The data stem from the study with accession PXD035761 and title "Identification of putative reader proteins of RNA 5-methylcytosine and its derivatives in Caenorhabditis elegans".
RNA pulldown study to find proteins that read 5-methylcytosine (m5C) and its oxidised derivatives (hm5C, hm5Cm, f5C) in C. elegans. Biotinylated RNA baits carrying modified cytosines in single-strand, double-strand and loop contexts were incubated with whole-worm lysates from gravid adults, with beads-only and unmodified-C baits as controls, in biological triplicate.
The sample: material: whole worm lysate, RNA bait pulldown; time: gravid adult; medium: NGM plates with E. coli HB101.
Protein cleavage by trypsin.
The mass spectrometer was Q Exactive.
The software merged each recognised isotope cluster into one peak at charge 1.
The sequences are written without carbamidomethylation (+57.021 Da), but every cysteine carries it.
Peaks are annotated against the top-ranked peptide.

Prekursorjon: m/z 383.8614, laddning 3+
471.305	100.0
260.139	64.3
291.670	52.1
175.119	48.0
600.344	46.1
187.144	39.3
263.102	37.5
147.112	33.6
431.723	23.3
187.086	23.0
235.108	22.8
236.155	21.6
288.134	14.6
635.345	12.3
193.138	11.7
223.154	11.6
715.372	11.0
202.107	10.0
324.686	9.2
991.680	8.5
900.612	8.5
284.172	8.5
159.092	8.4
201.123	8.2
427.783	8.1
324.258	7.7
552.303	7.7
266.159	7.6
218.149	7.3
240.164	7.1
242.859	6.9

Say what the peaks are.
147.112 -> y1 +K, 471.305 -> y4 +PAR, 236.155 -> y4^2, 600.344 -> y5 +Q(deam), 715.372 -> y6 +D, 431.723 -> y7^2 +F, 288.134 -> b2 +TW, 260.139 -> a2, 235.108 -> internal-FD-CO, 263.102 -> internal-FD, 159.092 -> W immonium

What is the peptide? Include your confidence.
TWFDQ(deam)PARK, confident

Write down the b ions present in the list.
b2.

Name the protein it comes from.
Large ribosomal subunit protein eL13 (rpl-13, P91128), residues 24 to 32.

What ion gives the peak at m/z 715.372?
The peak at m/z 715.372 comes from y6, that is, the last 6 residues (DQPARK), charge 1+.

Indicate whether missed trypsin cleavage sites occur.
Number missed: 1, directly after R8.